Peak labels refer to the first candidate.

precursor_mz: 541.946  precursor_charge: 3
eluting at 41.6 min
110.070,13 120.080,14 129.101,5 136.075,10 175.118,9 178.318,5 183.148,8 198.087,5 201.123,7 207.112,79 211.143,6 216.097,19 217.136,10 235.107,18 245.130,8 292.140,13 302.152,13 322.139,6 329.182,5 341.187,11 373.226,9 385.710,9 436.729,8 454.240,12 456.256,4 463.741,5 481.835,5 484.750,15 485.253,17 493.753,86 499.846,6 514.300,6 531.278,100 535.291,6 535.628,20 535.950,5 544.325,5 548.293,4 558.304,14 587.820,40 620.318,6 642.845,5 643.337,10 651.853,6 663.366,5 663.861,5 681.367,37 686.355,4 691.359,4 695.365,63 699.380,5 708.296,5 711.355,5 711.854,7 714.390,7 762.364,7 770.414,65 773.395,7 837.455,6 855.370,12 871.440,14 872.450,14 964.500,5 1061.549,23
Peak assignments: y1 +R 175.12, y6 544.33, y8 +PE 770.41, y8^2 385.71, y9^2 +H 454.24, y10 +G 964.50, y11 +P 1061.55, y11^2 531.28, y12^2 +L 587.82, y13^2 +Q 651.85, y14^2 +S 695.37, b2 +SF 235.11, b3 +S 322.14, y13-H2O^2 642.85, y13-NH3^2 643.34, y14-H2O^2 686.36, a2 207.11, int(LP-CO) 183.15, int(SQ-H2O) 198.09, int(LP) 211.14, int(SQ) 216.10, int(PGH) 292.14, int(SQL) 329.18, Imm-H 110.07, Imm-F 120.08
Proposed sequence: SFSQLPGHPEGAGIAR
Estimated probability: 99%
Modified residues: none; Formula: C71H110N22O22; Monoisotopic mass: 1622.8165 Da; Intensity explained: 56%; Cleavages seen: 9 of 15; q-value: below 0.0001; Peptide ends: one end was not made by the enzyme

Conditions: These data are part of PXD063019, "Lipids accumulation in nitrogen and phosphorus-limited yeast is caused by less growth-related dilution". Species listed for the study: Yarrowia lipolytica and Rhodotorula toruloides. Conditions of this sample: strain: IFO0880; material: cells; method: label-free data-dependent acquisition, Orbitrap Fusion Lumos. Proteolysis: trypsin. Tandem mass spectra were obtained by HCD.